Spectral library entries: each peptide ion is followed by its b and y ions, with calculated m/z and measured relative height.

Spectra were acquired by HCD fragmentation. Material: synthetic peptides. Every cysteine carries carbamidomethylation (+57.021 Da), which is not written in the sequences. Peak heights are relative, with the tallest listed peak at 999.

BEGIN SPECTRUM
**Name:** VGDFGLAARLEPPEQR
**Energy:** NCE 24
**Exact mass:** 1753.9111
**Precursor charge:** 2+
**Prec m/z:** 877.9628
742.404=999 <y(13)(2+)>
626.326=517 <y(5)>
1129.600=495 <b(11)>
868.452=322 <y(7)>
303.178=221 <y(2)>
1452.748=166 <b(14)>
175.119=62 <y(1)>
799.918=62 <y(14)(2+)>
1580.807=41 <b(15)>
755.368=28 <y(6)>
END SPECTRUM

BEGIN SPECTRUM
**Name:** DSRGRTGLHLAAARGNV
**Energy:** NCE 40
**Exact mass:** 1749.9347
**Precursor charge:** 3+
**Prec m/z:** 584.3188
658.363=999 <y(7)>
771.447=606 <y(8)>
118.086=357 <y(1)>
490.755=305 <b(9)(2+)>
587.326=281 <y(6)>
618.334=158 <b(12)(2+)>
653.852=135 <b(13)(2+)>
203.066=134 <b(2)>
582.815=128 <b(11)(2+)>
516.289=106 <y(5)>
454.757=100 <y(9)(2+)>
696.895=79 <y(14)(2+)>
908.506=60 <y(9)>
232.129=39 <y(2)>
286.649=36 <b(5)(2+)>
422.225=36 <b(8)(2+)>
END SPECTRUM

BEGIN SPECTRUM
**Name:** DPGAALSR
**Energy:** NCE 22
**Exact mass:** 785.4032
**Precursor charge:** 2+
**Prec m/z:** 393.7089
574.331=999 <y(6)>
336.195=963 <y(7)(2+)>
446.272=789 <y(4)>
375.235=317 <y(3)>
270.108=294 <b(3)>
341.146=287 <b(4)>
213.087=279 <b(2)>
517.309=275 <y(5)>
412.183=122 <b(5)>
262.151=115 <y(2)>
525.267=37 <b(6)>
175.119=29 <y(1)>
287.669=28 <y(6)(2+)>
671.383=16 <y(7)>
223.640=13 <y(4)(2+)>
612.299=9 <b(7)>
259.158=4 <y(5)(2+)>
END SPECTRUM

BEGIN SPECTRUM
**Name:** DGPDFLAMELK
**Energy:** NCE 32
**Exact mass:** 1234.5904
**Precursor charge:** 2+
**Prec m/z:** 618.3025
591.317=999 <y(5)>
704.401=920 <y(6)>
851.470=778 <y(7)>
532.278=738 <y(9)(2+)>
966.496=628 <y(8)>
260.197=409 <y(2)>
520.280=309 <y(4)>
270.108=215 <b(3)>
147.113=182 <y(1)>
389.239=167 <y(3)>
385.135=156 <b(4)>
1063.549=137 <y(9)>
532.204=92 <b(5)>
173.056=69 <b(2)>
560.789=46 <y(10)(2+)>
645.288=39 <b(6)>
716.325=13 <b(7)>
1120.571=12 <y(10)>
END SPECTRUM

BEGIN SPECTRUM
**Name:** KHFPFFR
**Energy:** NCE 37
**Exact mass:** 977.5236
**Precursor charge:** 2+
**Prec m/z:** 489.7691
566.309=999 <y(4)>
713.377=705 <y(5)>
175.119=221 <y(1)>
850.436=181 <y(6)>
266.161=88 <b(2)>
425.722=70 <y(6)(2+)>
413.230=58 <b(3)>
322.187=47 <y(2)>
469.256=43 <y(3)>
283.658=21 <y(4)(2+)>
END SPECTRUM

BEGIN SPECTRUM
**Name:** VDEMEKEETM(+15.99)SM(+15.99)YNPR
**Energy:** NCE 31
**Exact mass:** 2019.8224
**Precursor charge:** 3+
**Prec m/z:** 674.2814
215.103=999 <b(2)>
549.278=922 <y(4)>
961.384=790 <y(15)(2+)>
783.345=766 <y(6)>
272.172=646 <y(2)>
903.871=471 <y(14)(2+)>
344.145=459 <b(3)>
839.349=448 <y(13)(2+)>
709.308=415 <y(11)(2+)>
386.215=380 <y(3)>
930.381=363 <y(7)>
773.829=282 <y(12)(2+)>
696.313=238 <y(5)>
1289.514=190 <y(10)>
1160.471=165 <y(9)>
990.408=154 <b(8)>
175.119=150 <y(1)>
1031.428=139 <y(8)>
392.176=70 <y(6)(2+)>
861.366=65 <b(7)>
465.694=54 <y(7)(2+)>
516.218=46 <y(8)(2+)>
END SPECTRUM

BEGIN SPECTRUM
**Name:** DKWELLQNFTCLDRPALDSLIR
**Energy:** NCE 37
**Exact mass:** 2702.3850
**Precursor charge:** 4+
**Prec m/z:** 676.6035
765.409=999 <y(13)(2+)>
714.885=849 <y(12)(2+)>
488.319=648 <y(4)>
520.814=530 <y(9)(2+)>
895.965=423 <y(15)(2+)>
634.870=380 <y(11)(2+)>
672.335=349 <b(5)>
175.119=346 <y(1)>
838.943=320 <y(14)(2+)>
884.520=300 <y(8)>
559.251=223 <b(4)>
578.328=209 <y(10)(2+)>
785.419=170 <b(6)>
244.129=156 <b(2)>
430.208=146 <b(3)>
603.346=107 <y(5)>
959.994=104 <y(16)(2+)>
1027.521=70 <b(8)>
913.478=53 <b(7)>
288.203=39 <y(2)>
401.287=38 <y(3)>
442.764=31 <y(8)(2+)>
393.213=27 <b(6)(2+)>
336.671=15 <b(5)(2+)>
END SPECTRUM

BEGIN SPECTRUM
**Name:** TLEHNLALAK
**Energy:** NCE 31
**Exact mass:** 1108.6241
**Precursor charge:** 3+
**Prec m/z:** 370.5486
147.113=999 <y(1)>
383.732=826 <y(7)(2+)>
218.150=552 <y(2)>
629.398=456 <y(6)>
402.271=409 <y(4)>
215.139=354 <b(2)>
331.234=310 <y(3)>
448.253=264 <y(8)(2+)>
515.355=232 <y(5)>
504.795=149 <y(9)(2+)>
241.124=132 <b(4)(2+)>
481.241=122 <b(4)>
END SPECTRUM

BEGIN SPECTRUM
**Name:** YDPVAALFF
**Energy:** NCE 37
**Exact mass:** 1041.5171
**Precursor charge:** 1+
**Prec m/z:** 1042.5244
279.098=999 <b(2)>
546.256=787 <b(5)>
617.293=691 <b(6)>
376.150=543 <b(3)>
313.155=454 <y(2)>
475.219=305 <b(4)>
166.086=143 <y(1)>
426.239=126 <y(3)>
730.377=50 <b(7)>
877.445=35 <b(8)>
END SPECTRUM

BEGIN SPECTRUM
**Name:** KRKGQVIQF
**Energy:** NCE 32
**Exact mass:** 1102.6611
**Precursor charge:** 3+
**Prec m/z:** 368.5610
166.086=999 <y(1)>
349.227=725 <b(6)(2+)>
405.769=405 <b(7)(2+)>
697.447=328 <b(6)>
598.378=275 <b(5)>
299.693=128 <b(5)(2+)>
469.798=85 <b(8)(2+)>
810.531=38 <b(7)>
285.203=35 <b(2)>
END SPECTRUM

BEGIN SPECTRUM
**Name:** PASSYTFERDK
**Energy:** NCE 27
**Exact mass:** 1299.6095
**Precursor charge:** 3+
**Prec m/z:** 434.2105
602.286=999 <y(10)(2+)>
566.767=897 <y(9)(2+)>
694.352=558 <y(5)>
547.283=387 <y(4)>
795.400=322 <y(6)>
169.097=260 <b(2)>
523.251=257 <y(8)(2+)>
479.735=202 <y(7)(2+)>
398.203=158 <y(6)(2+)>
347.680=147 <y(5)(2+)>
418.241=132 <y(3)>
506.225=131 <b(5)>
343.161=127 <b(4)>
256.129=102 <b(3)>
147.113=93 <y(1)>
577.759=82 <b(10)(2+)>
958.463=78 <y(7)>
607.272=59 <b(6)>
1045.495=51 <y(8)>
209.624=33 <y(3)(2+)>
262.140=28 <y(2)>
274.145=14 <y(4)(2+)>
520.246=11 <b(9)(2+)>
1132.527=6 <y(9)>
754.341=3 <b(7)>
END SPECTRUM

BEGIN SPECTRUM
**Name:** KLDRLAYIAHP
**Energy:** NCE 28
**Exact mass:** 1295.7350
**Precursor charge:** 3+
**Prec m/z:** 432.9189
116.071=999 <y(1)>
584.827=517 <y(10)(2+)>
528.285=389 <y(9)(2+)>
1044.620=235 <b(9)>
522.814=218 <b(9)(2+)>
591.343=171 <b(10)(2+)>
487.295=110 <b(8)(2+)>
349.221=106 <b(6)(2+)>
253.130=91 <y(2)>
697.436=65 <b(6)>
437.251=56 <y(4)>
430.753=50 <b(7)(2+)>
973.583=45 <b(8)>
242.186=44 <b(2)>
END SPECTRUM

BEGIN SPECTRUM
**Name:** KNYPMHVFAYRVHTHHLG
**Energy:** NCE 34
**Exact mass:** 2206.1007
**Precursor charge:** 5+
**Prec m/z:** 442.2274
136.074=999 <Y immonium>
326.182=543 <y(3)>
669.347=373 <y(11)(2+)>
525.276=370 <y(13)(3+)>
189.123=330 <y(2)>
406.208=246 <b(3)>
282.648=210 <y(5)(2+)>
595.812=207 <y(10)(2+)>
718.881=206 <y(12)(2+)>
503.261=187 <b(4)>
463.241=165 <y(4)>
386.184=154 <b(6)(2+)>
634.302=153 <b(5)>
568.956=148 <y(14)(3+)>
243.145=137 <b(2)>
787.410=110 <y(13)(2+)>
564.289=94 <y(5)>
560.294=88 <y(9)(2+)>
232.124=53 <y(4)(2+)>
479.590=51 <y(12)(3+)>
771.361=48 <b(6)>
469.905=40 <b(11)(3+)>
400.712=33 <y(7)(2+)>
END SPECTRUM

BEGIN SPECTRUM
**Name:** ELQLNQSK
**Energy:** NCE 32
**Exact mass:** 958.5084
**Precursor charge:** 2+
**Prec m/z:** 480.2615
589.330=999 <y(5)>
476.246=737 <y(4)>
717.389=489 <y(6)>
234.145=337 <y(2)>
147.113=303 <y(1)>
362.203=151 <y(3)>
243.134=87 <b(2)>
371.193=42 <b(3)>
359.198=39 <y(6)(2+)>
415.740=37 <y(7)(2+)>
END SPECTRUM